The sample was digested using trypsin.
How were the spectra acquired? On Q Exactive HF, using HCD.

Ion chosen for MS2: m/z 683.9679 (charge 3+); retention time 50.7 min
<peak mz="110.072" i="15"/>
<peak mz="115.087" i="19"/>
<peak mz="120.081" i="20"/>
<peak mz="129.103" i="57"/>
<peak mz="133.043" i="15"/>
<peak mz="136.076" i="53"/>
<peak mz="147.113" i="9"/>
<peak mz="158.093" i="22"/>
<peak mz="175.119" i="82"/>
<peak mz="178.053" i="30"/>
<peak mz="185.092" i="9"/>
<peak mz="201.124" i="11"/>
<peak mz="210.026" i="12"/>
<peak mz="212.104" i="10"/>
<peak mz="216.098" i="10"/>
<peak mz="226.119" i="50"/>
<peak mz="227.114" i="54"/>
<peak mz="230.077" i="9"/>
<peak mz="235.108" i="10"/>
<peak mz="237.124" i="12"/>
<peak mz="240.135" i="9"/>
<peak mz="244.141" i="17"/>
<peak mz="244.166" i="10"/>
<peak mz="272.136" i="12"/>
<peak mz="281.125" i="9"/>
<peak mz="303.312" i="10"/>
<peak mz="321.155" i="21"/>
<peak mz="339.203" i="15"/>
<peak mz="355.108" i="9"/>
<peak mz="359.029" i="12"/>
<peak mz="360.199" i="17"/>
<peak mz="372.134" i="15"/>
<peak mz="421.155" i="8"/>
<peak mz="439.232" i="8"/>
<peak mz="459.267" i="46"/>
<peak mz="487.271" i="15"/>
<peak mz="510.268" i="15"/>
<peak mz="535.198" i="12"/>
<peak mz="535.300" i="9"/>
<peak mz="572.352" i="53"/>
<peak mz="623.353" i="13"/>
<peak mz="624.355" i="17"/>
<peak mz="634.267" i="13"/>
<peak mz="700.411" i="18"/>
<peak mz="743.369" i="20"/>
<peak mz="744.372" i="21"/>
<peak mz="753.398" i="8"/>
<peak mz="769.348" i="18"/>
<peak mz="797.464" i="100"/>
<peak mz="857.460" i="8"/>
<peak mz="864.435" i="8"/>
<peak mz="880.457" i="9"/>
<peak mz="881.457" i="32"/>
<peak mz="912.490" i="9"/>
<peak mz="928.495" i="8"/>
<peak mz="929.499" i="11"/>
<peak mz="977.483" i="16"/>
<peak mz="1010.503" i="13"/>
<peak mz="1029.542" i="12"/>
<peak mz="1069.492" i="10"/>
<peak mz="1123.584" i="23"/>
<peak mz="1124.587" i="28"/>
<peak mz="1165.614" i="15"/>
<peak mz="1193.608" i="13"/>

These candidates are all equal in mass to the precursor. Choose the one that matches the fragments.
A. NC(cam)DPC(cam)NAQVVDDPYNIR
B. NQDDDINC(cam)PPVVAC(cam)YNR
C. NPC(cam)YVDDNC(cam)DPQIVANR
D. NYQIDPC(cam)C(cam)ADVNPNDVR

C = NPC(cam)YVDDNC(cam)DPQIVANR.

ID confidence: near certain, 99%
Peak assignments:
  133.043 imm(C(cam))
  136.076 imm(Y)
  158.093 y1-NH3
  175.119 y1
  212.104 b2
  272.136 y2-NH3
  339.203 PQI internal
  355.108 b3-NH3
  360.199 y3
  372.134 b3
  421.155 PC(cam)Y internal
  459.267 y4
  535.198 b4
  572.352 y5
  623.353 PQIVAN internal
  634.267 b5
  700.411 y6
  797.464 y7
  912.490 y8